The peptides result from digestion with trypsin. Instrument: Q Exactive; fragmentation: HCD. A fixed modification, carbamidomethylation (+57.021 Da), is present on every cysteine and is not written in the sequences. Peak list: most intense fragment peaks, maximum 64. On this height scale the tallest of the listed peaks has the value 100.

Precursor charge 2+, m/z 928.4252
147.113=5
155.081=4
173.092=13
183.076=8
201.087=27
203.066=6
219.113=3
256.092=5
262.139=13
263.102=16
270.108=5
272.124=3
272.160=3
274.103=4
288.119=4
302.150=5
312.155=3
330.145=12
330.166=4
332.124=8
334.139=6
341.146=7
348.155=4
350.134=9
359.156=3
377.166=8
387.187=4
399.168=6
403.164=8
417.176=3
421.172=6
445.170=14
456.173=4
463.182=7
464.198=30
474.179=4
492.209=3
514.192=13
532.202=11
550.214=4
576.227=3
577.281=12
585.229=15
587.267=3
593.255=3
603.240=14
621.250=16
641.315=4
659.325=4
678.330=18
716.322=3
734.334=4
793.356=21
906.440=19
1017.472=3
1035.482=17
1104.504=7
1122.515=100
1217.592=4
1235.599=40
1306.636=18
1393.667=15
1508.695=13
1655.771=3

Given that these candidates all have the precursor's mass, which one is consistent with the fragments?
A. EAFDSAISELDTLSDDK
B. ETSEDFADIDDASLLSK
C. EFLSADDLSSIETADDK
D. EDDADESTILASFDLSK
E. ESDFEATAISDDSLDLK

The answer is A. The counts of b and y ions that match are 21 for A, 1 for B, 3 for C, 1 for D and 1 for E.

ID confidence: near certain
What each peak is:
147.113 y1
173.092 a2
183.076 b2-H2O
201.087 b2
203.066 internal-DS
219.113 internal-AF
256.092 internal-DSA-H2O
262.139 y2
263.102 internal-FD
272.160 internal-SAI
274.103 internal-DSA
312.155 internal-ISE-H2O
330.145 b3-H2O
330.166 internal-ISE
332.124 internal-FDS-H2O
334.139 internal-AFD
348.155 b3
350.134 internal-FDS
359.156 y3-H2O
377.166 y3
387.187 internal-DSAI
421.172 internal-AFDS
445.170 b4-H2O
463.182 b4
464.198 y4
532.202 b5-H2O
550.214 b5
577.281 y5
593.255 a6
603.240 b6-H2O
621.250 b6
678.330 y6
716.322 b7-H2O
734.334 b7
793.356 y7
906.440 y8
1017.472 y9-H2O
1035.482 y9
1104.504 y10-H2O
1122.515 y10
1217.592 y11-H2O
1235.599 y11
1306.636 y12
1393.667 y13
1508.695 y14
1655.771 y15